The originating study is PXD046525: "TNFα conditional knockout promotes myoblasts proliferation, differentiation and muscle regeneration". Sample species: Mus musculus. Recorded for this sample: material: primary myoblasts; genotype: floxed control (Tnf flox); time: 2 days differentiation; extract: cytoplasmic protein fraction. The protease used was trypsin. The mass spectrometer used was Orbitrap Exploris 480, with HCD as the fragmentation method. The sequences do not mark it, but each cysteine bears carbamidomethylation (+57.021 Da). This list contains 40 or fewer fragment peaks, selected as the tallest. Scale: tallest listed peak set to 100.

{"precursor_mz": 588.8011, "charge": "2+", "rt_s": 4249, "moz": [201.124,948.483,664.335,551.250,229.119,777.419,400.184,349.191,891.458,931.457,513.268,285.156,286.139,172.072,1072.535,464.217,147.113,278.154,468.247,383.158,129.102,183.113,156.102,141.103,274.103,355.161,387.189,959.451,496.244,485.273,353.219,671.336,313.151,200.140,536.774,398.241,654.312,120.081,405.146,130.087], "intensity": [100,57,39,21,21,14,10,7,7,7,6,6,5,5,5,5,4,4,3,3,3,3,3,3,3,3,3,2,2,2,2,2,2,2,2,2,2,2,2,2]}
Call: DIGNIISDAMK
Estimated confidence: very high
Close rivals: none in contention
PTMs: none
Share of listed intensity explained: 91%
Bond coverage: 9 of 10
From protein: 60 kDa heat shock protein, mitochondrial (Hspd1, P63038)
Location: 181-191
Taxon: Mus musculus
Observed mass: 1175.588 Da
Residues the ladder does not order: D1-I2
Peak assignments:
129.102 → y1-18
130.087 → y1-17
147.113 → y1
172.072 → int(GN)
201.124 → a2
229.119 → b2
274.103 → int(SDA)
278.154 → y2
285.156 → int(IGN)
286.139 → b3
349.191 → y3
383.158 → b4-17
387.189 → int(ISDA)
398.241 → int(IGNI)
400.184 → b4
405.146 → int(SDAM)
464.217 → y4
485.273 → a5
496.244 → b5-17
513.268 → b5
551.250 → y5
664.335 → y6
777.419 → y7
891.458 → y8
931.457 → y9-17
948.483 → y9